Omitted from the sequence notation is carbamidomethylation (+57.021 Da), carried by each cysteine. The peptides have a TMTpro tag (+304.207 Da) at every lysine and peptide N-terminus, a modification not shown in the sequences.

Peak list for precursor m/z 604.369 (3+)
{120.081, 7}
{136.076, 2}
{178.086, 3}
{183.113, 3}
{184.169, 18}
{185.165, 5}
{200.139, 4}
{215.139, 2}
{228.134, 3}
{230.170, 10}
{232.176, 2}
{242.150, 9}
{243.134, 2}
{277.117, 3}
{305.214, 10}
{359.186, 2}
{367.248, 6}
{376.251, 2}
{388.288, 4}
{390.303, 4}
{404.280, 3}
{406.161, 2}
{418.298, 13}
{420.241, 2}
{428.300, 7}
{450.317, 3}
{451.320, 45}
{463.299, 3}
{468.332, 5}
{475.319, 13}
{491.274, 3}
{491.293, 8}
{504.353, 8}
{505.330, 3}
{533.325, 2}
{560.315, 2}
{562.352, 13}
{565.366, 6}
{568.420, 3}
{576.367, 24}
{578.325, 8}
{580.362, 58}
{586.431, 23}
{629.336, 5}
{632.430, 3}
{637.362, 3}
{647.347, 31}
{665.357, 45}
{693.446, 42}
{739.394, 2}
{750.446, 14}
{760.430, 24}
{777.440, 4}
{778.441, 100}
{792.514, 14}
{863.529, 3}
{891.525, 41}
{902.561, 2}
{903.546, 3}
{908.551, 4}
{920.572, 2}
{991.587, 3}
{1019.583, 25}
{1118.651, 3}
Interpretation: WSSLLQVIEK
How sure: confident, 99%
Modified residues: only the fixed ones
Molecular formula: C72[13C]14H141N15[15N]4O22
Calculated monoisotopic mass: 1810.0850 Da
Matched intensity: 72%
Cleavages seen: 9 of 9
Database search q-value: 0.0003
From protein: E3 ubiquitin-protein ligase listerin (Ltn1, Q6A009)
Location: 712-721
Protein's organism: Mus musculus
Fragment ions:
{120.081, 7} unknown
{136.076, 2} unknown
{178.086, 3} unknown
{183.113, 3} unknown
{184.169, 18} unknown
{185.165, 5} unknown
{200.139, 4} int QV-CO
{215.139, 2} int IE-CO
{228.134, 3} int QV
{230.170, 10} unknown
{232.176, 2} unknown
{242.150, 9} int LQ
{243.134, 2} int IE
{277.117, 3} unknown
{305.214, 10} cleaved tag
{359.186, 2} unknown
{367.248, 6} unknown
{376.251, 2} unknown
{388.288, 4} unknown
{390.303, 4} unknown
{404.280, 3} unknown
{406.161, 2} unknown
{418.298, 13} unknown
{420.241, 2} unknown
{428.300, 7} unknown
{450.317, 3} unknown
{451.320, 45} y1+
{463.299, 3} a1+
{468.332, 5} unknown
{475.319, 13} unknown
{491.274, 3} unknown
{491.293, 8} b1+
{504.353, 8} unknown
{505.330, 3} unknown
{533.325, 2} unknown
{560.315, 2} b2-H2O+
{562.352, 13} y2-H2O+
{565.366, 6} y7-NH3++
{568.420, 3} unknown
{576.367, 24} unknown
{578.325, 8} b2+
{580.362, 58} y2+
{586.431, 23} unknown
{629.336, 5} unknown
{632.430, 3} unknown
{637.362, 3} a3+
{647.347, 31} b3-H2O+
{665.357, 45} b3+
{693.446, 42} y3+
{739.394, 2} unknown
{750.446, 14} a4+
{760.430, 24} b4-H2O+
{777.440, 4} unknown
{778.441, 100} b4+
{792.514, 14} y4+
{863.529, 3} a5+
{891.525, 41} b5+
{902.561, 2} y5-H2O+
{903.546, 3} y5-NH3+
{908.551, 4} unknown
{920.572, 2} y5+
{991.587, 3} a6+
{1019.583, 25} b6+
{1118.651, 3} b7+

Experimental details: Species: Mus musculus. Sample conditions: material: chondrocytes; extract: total protein (unenriched); fraction: 10. Proteolytic enzyme: trypsin. For these measurements the instrument was Orbitrap Fusion Lumos.